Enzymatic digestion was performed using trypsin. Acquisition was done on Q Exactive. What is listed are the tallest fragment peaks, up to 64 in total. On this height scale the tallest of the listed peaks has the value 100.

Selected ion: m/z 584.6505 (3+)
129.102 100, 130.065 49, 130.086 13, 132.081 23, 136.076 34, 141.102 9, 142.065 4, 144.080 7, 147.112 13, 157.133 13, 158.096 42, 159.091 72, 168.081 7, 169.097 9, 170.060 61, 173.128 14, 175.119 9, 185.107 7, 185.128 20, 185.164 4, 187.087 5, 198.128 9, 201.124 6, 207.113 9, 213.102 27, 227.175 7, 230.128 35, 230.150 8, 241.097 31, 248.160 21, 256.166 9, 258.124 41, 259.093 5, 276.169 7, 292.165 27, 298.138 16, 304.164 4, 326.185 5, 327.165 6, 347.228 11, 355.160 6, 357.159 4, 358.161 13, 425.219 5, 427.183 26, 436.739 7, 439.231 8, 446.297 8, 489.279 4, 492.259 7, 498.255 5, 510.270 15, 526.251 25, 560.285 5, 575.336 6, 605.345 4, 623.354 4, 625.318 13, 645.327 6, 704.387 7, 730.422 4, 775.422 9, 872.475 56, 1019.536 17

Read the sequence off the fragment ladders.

The precursor ion (m/z 584.6505, charge 3+) has a neutral mass of 1750.930 Da.

y ladder as read from the C-terminus, with water plus a proton (19.018) as the base:
y1 147.112: +128.094 = K
y2 248.160: +101.048 = T
y3 347.228: +99.068 = V
y4 446.297: +99.069 = V
y5 575.336: +129.039 = E
y6 704.387: +129.051 = E
y7 775.422: +71.035 = A
y8 872.475: +97.053 = P
y9 1019.536: +147.061 = F
Final y -> MH+: 732.40 = an open gap

Together the steps give (732.40 Da)FPAEEVVTK, with each open stretch written as its mass.

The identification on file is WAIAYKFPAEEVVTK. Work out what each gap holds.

WAIAYK weighs 732.396, for the gap of 732.40.
Total: 1750.929 Da calculated, 1750.930 Da from the precursor.

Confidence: secure
Interpreted peaks:
129.102	y1-H2O+
130.086	y1-NH3+
136.076	imm. Y
147.112	y1+
159.091	imm. W
230.128	a2+
230.150	y2-H2O+
248.160	y2+
256.166	int(AIA)
258.124	b2+
298.138	int(PAE)
347.228	y3+
358.161	int(EEV)
427.183	int(PAEE)
436.739	y8++
439.231	int(YKF)
446.297	y4+
510.270	y9++
526.251	int(PAEEV)
575.336	y5+
625.318	int(PAEEVV)
704.387	y6+
775.422	y7+
872.475	y8+
1019.536	y9+